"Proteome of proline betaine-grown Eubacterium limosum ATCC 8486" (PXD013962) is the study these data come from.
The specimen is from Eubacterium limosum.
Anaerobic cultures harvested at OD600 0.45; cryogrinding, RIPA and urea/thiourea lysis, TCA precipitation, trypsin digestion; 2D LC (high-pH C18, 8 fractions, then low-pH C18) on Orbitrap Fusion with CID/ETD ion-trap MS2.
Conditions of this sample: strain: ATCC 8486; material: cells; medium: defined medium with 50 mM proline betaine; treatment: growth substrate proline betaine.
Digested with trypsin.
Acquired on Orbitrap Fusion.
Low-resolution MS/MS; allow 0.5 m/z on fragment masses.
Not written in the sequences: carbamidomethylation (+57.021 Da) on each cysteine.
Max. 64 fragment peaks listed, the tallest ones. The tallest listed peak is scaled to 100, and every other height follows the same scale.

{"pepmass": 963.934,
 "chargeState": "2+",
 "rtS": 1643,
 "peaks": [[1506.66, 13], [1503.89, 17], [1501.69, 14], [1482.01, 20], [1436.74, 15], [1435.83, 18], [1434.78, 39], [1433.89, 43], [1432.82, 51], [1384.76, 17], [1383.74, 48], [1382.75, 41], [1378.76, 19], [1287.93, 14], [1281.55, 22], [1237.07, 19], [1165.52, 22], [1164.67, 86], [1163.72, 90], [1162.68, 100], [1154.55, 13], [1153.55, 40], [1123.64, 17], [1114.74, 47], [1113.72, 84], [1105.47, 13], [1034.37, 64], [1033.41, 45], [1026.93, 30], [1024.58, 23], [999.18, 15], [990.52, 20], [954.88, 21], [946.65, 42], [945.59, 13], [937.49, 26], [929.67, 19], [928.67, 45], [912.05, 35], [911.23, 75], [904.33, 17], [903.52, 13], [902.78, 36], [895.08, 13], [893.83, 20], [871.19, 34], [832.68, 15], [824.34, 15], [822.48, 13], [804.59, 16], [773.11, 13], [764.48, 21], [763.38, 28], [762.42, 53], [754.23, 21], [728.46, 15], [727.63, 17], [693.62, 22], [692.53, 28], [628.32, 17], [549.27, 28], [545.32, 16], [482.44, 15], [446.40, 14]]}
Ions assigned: b4 (446.40), b5 (545.32), y4 (549.27), b6-H2O (628.32), y6 (822.48), y14 2+ (871.19), b8 (903.52), y7 (937.49), p-H2O 2+ (954.88), b9 (990.52), y8 (1024.58), b10 (1105.47), y9 (1153.55), y9 isotope (1154.55), y10 (1281.55), b12 (1378.76), y11 (1382.75)
Top hit: SVCVVTQESDCICELK
ID confidence: almost certain, 99%
Elemental formula: C77H131N21O30S3
Calculated mass: 1925.8533 Da
Explained intensity: 20%
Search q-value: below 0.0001
Observed mass: 1925.853 Da
Order not fixed by the main ion series: S1-V2, C3-V4, C11-I12, C13-K16